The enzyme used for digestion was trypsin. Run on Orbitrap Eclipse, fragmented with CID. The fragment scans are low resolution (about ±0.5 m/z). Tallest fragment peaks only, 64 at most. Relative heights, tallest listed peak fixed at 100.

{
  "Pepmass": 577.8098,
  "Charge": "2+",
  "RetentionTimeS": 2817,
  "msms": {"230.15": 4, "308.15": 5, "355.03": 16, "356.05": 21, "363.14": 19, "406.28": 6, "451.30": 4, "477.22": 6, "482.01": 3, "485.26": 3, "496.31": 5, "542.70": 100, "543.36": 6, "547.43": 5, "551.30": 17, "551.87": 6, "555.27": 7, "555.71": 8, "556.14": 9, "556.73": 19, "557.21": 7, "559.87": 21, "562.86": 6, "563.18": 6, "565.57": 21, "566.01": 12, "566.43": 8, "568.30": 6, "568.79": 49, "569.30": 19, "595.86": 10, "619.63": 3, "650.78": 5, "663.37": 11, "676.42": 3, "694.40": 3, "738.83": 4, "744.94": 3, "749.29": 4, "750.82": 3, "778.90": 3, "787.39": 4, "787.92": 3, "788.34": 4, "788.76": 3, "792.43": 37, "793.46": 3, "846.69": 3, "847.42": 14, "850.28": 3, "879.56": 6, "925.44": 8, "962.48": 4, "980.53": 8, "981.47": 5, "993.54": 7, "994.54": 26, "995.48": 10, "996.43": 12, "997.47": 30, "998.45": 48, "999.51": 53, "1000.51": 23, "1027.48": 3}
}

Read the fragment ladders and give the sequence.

The neutral mass calculated from the precursor m/z 577.8098 and charge 2+ is 1153.605 Da.

Starting from a proton (1.007), the b series reads from the N-terminus:
b1 406.28: +405.27 = T with the terminal +304.21
b2 477.22: +70.94 = A
b3 663.37: +186.15 = W
b4 792.43: +129.06 = E
b5 879.56: +87.13 = S
b6 980.53: +100.97 = T
Final b -> MH+ less water: 156.07 = R

We match the spectrum to (tmtpro)-TAWESTR, calculated mass 1153.605 Da.

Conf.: firm
Peak assignments:
y3: 363.14
b1: 406.28
b2: 477.22
parent-H2O++: 568.79
b3: 663.37
y6: 749.29
b4: 792.43
b4 isotope: 793.46
b5: 879.56
b6-H2O: 962.48
b6: 980.53
b6 isotope: 981.47